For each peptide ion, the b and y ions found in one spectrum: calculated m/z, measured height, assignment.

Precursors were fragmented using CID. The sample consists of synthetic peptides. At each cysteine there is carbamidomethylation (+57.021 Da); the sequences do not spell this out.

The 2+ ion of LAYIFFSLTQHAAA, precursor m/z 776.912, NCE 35
232.1292 0.4% [y3],
348.1918 2.8% [b3],
356.1928 0.1% [y7^2],
369.1881 1.4% [y4],
461.2758 3.6% [b4],
473.2431 0.1% [y9^2],
497.2467 2.5% [y5],
546.7773 0.5% [y10^2],
598.2944 10.9% [y6],
608.3442 5.4% [b5],
661.3506 21.2% [b11^2],
684.8510 2.6% [y12^2],
696.8691 63.2% [b12^2],
711.3784 6.4% [y7],
720.3695 1.3% [y13^2],
732.3877 100.0% [b13^2],
755.4127 11.9% [b6],
798.4105 7.9% [y8],
842.4447 2.7% [b7],
945.4789 7.9% [y9],
955.5287 6.9% [b8],
1056.5764 2.3% [b9],
1092.5472 8.4% [y10],
1184.6350 1.3% [b10],
1205.6313 1.5% [y11],
1321.6940 2.2% [b11],
1368.6947 0.3% [y12],
1392.7311 1.1% [b12],
1439.7318 0.1% [y13],
1463.7682 0.1% [b13]

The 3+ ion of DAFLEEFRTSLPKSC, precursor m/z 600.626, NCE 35
179.0485 0.2% [y1],
187.0713 3.1% [b2],
246.1178 2.1% [y4^2],
266.0805 1.0% [y2],
302.6598 1.1% [y5^2],
334.1397 20.2% [b3],
346.1758 0.2% [y6^2],
394.1755 1.3% [y3],
396.6996 1.2% [y7^2],
447.2238 10.9% [b4],
474.7502 5.7% [y8^2],
491.2282 88.9% [y4],
504.7429 13.4% [b8^2],
548.2844 17.3% [y9^2],
555.2667 6.4% [b9^2],
576.2664 8.9% [b5],
604.3123 2.2% [y5],
612.8057 21.2% [y10^2],
655.3248 20.3% [b11^2],
677.3270 54.4% [y11^2],
691.3444 6.5% [y6],
703.8512 0.6% [b12^2],
705.3090 3.9% [b6],
733.8690 100.0% [y12^2],
767.8986 0.3% [b13^2],
792.3920 12.4% [y7],
807.4033 76.7% [y13^2],
811.4147 2.5% [b14^2],
842.9218 0.2% [y14^2],
852.3774 2.6% [b7],
948.4931 0.1% [y8],
1008.4785 2.1% [b8],
1095.5615 0.1% [y9],
1109.5262 1.0% [b9],
1196.5582 3.2% [b10],
1224.6041 0.1% [y10],
1309.6423 1.4% [b11],
1353.6467 0.1% [y11],
1466.7308 0.1% [y12]

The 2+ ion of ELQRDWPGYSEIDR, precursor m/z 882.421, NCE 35
290.1459 1.4% [y2],
371.1925 0.5% [b3],
403.2299 9.1% [y3],
420.1983 0.1% [y7^2],
463.2299 0.7% [b7^2],
527.2936 8.1% [b4],
532.2725 1.9% [y4],
561.7643 0.8% [y9^2],
573.2723 1.1% [b9^2],
616.7884 0.9% [b10^2],
619.2778 6.6% [y10^2],
619.3046 6.6% [y5],
642.3206 95.4% [b5],
681.3097 0.6% [b11^2],
697.3284 5.2% [y11^2],
737.8517 0.4% [b12^2],
761.3577 3.3% [y12^2],
782.3679 4.1% [y6],
795.3652 1.0% [b13^2],
817.8997 60.3% [y13^2],
828.3999 22.0% [b6],
839.3893 12.9% [y7],
925.4526 1.5% [b7],
936.4421 47.5% [y8],
982.4741 3.7% [b8],
1122.5215 100.0% [y9],
1145.5375 5.6% [b9],
1232.5695 3.8% [b10],
1237.5483 12.1% [y10],
1361.6121 13.7% [b11],
1393.6495 0.1% [y11],
1474.6962 2.7% [b12],
1589.7230 44.6% [b13]

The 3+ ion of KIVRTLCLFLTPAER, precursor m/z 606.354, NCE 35
171.1310 0.2% [b3^2],
175.1190 1.8% [y1],
188.1030 0.1% [y3^2],
236.6293 4.5% [y4^2],
242.1863 1.0% [b2],
249.1815 0.6% [b4^2],
287.1532 3.9% [y5^2],
304.1616 1.6% [y2],
341.2547 0.9% [b3],
356.2474 1.6% [b6^2],
375.1987 4.3% [y3],
417.2294 1.5% [y7^2],
436.2628 10.2% [b7^2],
472.2514 72.1% [y4],
492.8048 21.8% [b8^2],
497.3558 3.4% [b4],
553.7868 7.5% [y9^2],
566.3390 69.6% [b9^2],
573.2991 73.7% [y5],
598.4035 7.7% [b5],
610.3288 2.5% [y10^2],
622.8810 44.9% [b10^2],
660.8527 2.4% [y11^2],
673.4048 48.2% [b11^2],
686.3832 61.2% [y6],
711.4875 7.1% [b6],
721.9312 1.3% [b12^2],
738.9032 5.1% [y12^2],
757.4498 3.3% [b13^2],
788.4374 46.7% [y13^2],
821.9711 4.4% [b14^2],
833.4516 26.7% [y7],
844.9794 100.0% [y14^2],
871.5182 2.2% [b7],
946.5356 5.3% [y8],
984.6023 8.7% [b8],
1106.5663 0.9% [y9],
1131.6707 2.9% [b9],
1219.6504 0.4% [y10],
1244.7548 2.1% [b10],
1320.6980 0.1% [y11],
1345.8025 0.8% [b11],
1513.8923 0.1% [b13]

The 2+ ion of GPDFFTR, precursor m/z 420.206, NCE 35
155.0815 21.5% [b2],
175.1190 20.6% [y1],
270.1085 57.5% [b3],
276.1666 33.8% [y2],
285.6554 0.9% [y4^2],
343.1689 6.3% [y5^2],
391.6952 54.3% [y6^2],
423.2350 5.1% [y3],
564.2453 13.2% [b5],
570.3035 82.3% [y4],
665.2930 3.8% [b6],
685.3304 100.0% [y5],
782.3832 0.2% [y6]

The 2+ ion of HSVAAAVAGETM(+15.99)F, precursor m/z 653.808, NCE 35
225.0982 3.0% [b2],
269.1426 0.6% [b6^2],
313.1216 10.6% [y2],
324.1666 2.3% [b3],
354.1954 0.5% [b8^2],
395.2037 4.7% [b4],
414.1693 22.5% [y3],
447.2274 1.2% [b10^2],
466.2408 10.9% [b5],
497.7513 6.8% [b11^2],
537.2780 18.2% [b6],
543.2119 4.5% [y4],
571.2690 56.3% [b12^2],
600.2334 30.4% [y5],
636.3464 100.0% [b7],
671.2705 71.4% [y6],
707.3835 42.3% [b8],
764.4050 6.0% [b9],
770.3389 19.1% [y7],
841.3760 10.2% [y8],
893.4476 34.8% [b10],
912.4131 6.8% [y9],
983.4503 4.0% [y10],
994.4952 16.3% [b11],
1082.5187 0.3% [y11],
1141.5306 2.9% [b12],
1169.5507 0.1% [y12]